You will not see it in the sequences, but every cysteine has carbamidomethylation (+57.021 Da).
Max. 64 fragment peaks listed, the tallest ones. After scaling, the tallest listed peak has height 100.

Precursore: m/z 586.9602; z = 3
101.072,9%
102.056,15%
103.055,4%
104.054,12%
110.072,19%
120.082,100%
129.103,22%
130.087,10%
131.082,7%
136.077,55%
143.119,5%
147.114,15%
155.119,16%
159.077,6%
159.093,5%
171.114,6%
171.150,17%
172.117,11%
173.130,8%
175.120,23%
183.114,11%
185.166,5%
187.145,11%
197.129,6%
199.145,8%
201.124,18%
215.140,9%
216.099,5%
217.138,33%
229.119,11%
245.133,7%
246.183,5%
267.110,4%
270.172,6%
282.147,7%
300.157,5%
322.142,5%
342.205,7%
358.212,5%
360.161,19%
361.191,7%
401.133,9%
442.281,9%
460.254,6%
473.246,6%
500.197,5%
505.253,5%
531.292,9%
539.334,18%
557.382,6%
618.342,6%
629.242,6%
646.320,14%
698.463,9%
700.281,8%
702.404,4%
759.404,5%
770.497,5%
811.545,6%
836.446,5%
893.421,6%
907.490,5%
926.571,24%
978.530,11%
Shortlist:
1. SAYVTTTEFLDAVADR - good, 90%
Mods: none
Theoretical neutral mass: 1757.8472 Da
Cleavages seen: 7 of 15
Organism: Candida albicans
Precursor neutral mass: 1757.859 Da
Residues whose order the peaks leave open: S1-A2, V4-F9, V13-D15
Ions assigned:
102.056,Imm-E
120.082,Imm-F
131.082,a2
136.077,Imm-Y
159.077,b2
175.120,y1
300.157,internal LDA
322.142,b3
460.254,y4
531.292,y5
646.320,y6
759.404,y7
Apparently also in the isolation window: MIDLLPTIVR/2 at m/z 585.85, with b2 245.133, b3 360.161, b4 473.246, y6 698.463, y7 811.545, y8 926.571

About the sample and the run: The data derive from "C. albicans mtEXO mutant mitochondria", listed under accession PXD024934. The sample is from Candida albicans. Recorded for this sample: material: isolated mitochondria; extract: FASP trypsin digest. Enzyme used for proteolysis: trypsin. For these measurements the instrument was LTQ Orbitrap Elite and fragmentation was done by HCD.